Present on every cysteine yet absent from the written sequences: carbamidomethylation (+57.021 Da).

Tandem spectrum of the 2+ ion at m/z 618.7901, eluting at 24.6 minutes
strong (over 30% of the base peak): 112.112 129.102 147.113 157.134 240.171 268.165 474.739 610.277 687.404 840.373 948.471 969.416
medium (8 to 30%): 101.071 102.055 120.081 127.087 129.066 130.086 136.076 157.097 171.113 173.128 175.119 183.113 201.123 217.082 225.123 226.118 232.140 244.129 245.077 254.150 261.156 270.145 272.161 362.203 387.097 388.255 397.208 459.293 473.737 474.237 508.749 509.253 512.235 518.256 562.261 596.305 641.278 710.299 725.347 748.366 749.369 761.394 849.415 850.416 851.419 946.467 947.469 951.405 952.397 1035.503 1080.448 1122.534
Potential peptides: {"(+26.02)-LQEDESFTNK": "90%"}
Calculated mass: 1235.5670 Da; Error: -1.1 ppm; Bond coverage: 7 of 9; Measured neutral mass: 1235.566 Da; Order not fixed by the main ion series: L1-Q2, S6-F7
Annotated peaks:
imm(Q)	101.071
imm(E)	102.055
a1	112.112
imm(F)	120.081
y1-18	129.102
y1-17	130.086
y1	147.113
internal ES	217.082
a2	240.171
y2-17	244.129
internal ED	245.077
y2	261.156
b2	268.165
y3	362.203
b3	397.208
b4	512.235
y5	596.305
parent-17(2+)	610.277
b5	641.278
b6-18	710.299
y6	725.347
y7	840.373
y8-18	951.405
y8-17	952.397
y8	969.416
y9-17	1080.448

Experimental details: The protease used was trypsin. Fragment spectra were generated by HCD and measured on Orbitrap Exploris 480.